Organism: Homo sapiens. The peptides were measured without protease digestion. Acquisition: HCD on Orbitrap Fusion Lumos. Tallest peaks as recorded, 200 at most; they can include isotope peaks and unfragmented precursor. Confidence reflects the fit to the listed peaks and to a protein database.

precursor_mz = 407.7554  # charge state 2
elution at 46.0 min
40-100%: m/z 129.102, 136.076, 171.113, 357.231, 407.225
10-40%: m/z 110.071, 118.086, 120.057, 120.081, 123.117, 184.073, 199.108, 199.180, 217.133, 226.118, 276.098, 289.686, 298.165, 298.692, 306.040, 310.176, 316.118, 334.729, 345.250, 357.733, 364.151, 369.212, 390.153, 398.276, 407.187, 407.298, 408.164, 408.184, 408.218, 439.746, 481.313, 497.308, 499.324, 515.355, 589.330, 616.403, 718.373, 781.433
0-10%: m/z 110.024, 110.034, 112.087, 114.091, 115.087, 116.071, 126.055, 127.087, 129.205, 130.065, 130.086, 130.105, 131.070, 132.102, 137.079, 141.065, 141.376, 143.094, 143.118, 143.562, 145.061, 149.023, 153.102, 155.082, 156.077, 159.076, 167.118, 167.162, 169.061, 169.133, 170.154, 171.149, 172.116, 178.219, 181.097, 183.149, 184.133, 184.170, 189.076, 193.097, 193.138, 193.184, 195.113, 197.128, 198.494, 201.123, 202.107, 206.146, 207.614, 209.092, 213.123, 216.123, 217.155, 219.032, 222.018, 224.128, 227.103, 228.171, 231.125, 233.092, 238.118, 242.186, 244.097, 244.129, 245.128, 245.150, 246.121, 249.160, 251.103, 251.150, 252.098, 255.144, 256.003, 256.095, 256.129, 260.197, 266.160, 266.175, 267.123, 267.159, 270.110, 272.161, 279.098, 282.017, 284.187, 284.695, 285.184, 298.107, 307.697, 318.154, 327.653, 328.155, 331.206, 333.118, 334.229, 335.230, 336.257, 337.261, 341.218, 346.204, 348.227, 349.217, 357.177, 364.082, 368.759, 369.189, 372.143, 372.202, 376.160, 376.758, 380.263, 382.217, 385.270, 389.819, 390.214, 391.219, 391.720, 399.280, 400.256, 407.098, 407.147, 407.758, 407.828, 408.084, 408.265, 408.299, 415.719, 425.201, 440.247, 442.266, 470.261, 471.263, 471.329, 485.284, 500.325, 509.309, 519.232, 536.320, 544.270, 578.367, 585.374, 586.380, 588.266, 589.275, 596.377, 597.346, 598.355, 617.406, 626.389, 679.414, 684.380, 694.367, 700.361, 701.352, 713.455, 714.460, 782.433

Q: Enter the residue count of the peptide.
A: 8 residues in total.

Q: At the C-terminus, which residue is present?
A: Valine (V).

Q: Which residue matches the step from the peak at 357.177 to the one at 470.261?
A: The separation is 113.084, consistent with leucine or isoleucine (L/I) at residue mass 113.084.

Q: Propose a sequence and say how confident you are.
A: {"TPTGIKVV": "secure"}

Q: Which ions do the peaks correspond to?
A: {"118.086": "y1", "171.113": "a2", "172.116": "a2 isotope", "181.097": "b2-H2O", "199.108": "b2", "217.155": "y2", "238.118": "int PTG-H2O", "256.129": "int PTG", "272.161": "a3", "345.250": "y3", "348.227": "y7-H2O++", "349.217": "b7++", "357.177": "b4", "357.231": "y7++", "357.733": "y7++ isotope", "369.212": "int PTGI", "398.276": "int GIKV", "399.280": "int GIKV isotope", "400.256": "int TGIK", "407.758": "precursor++", "442.266": "a5", "470.261": "b5", "471.263": "b5 isotope", "497.308": "int PTGIK", "515.355": "y5", "596.377": "int PTGIKV", "598.355": "b6", "616.403": "y6", "617.406": "y6 isotope", "679.414": "b7-H2O", "713.455": "y7", "714.460": "y7 isotope"}

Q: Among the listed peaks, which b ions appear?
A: b2, b4, b5, b6 and b7.

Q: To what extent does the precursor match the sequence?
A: m/z (calc) = 407.7553; error = +0.3 ppm.